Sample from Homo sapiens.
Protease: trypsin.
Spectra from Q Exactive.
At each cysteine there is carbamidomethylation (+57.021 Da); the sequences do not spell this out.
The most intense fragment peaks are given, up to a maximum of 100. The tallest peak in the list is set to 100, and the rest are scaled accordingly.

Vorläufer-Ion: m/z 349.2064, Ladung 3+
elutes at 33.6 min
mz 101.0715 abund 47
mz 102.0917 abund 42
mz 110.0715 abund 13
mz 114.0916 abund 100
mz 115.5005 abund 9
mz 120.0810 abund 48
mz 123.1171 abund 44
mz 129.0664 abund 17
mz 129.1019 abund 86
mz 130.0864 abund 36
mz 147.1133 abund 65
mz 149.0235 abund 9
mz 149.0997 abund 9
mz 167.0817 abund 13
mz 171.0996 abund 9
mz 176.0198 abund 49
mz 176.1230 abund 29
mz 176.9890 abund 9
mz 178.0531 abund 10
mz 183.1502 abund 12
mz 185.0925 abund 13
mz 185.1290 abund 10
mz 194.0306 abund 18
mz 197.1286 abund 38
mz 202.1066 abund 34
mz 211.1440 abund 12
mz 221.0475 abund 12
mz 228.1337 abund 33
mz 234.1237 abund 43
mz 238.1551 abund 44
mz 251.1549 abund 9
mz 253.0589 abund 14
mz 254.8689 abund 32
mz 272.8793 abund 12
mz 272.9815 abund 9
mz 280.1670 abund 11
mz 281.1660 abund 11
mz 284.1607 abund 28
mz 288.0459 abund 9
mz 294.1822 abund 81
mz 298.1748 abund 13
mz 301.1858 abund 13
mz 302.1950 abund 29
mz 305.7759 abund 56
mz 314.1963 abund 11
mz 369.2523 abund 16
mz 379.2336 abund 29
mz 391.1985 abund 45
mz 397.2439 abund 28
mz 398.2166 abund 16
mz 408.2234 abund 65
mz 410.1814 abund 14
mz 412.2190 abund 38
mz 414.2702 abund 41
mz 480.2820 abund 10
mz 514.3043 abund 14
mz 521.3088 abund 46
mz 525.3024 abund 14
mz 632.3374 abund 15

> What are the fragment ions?
147.1133 = y1, 294.1822 = y2, 408.2234 = y3, 521.3088 = y4, 211.1440 = b2, 298.1748 = b3, 397.2439 = b4, 525.3024 = b5, 129.1019 = y1-H2O, 130.0864 = y1-NH3, 391.1985 = y3-NH3, 632.3374 = y5-NH3, 280.1670 = b3-H2O, 379.2336 = b4-H2O, 183.1502 = a2, 369.2523 = a4, 284.1607 = int PSV, 412.2190 = int PSVQ, 101.0715 = imm. Q, 120.0810 = imm. F

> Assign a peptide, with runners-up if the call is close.
IPSVQINFK
Estimated confidence: 0.99

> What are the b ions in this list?
b2, b3, b4 and b5.

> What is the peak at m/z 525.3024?
m/z 525.3024 corresponds to b5, i.e. the first 5 residues (IPSVQ), charge 1+.

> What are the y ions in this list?
y1, y2, y3 and y4.